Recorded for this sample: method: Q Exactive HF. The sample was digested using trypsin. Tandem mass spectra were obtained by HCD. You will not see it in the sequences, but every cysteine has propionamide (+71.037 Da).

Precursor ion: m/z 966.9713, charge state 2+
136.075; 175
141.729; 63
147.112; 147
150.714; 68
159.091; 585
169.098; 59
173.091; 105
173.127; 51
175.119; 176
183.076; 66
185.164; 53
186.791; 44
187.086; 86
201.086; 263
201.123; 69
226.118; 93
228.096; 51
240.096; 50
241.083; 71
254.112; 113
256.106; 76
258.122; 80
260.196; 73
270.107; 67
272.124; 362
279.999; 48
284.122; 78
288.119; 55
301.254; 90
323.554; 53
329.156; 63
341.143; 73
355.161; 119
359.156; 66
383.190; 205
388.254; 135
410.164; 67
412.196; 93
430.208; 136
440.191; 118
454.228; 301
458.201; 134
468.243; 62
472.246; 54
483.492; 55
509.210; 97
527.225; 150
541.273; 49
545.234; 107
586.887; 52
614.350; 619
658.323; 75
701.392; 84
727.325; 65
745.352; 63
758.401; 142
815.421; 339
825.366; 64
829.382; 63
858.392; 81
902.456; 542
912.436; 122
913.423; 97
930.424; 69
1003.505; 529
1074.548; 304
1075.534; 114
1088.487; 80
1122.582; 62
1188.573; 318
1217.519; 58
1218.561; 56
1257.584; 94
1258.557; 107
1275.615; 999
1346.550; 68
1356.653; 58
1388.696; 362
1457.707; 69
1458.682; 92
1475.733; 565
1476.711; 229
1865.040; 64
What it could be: none found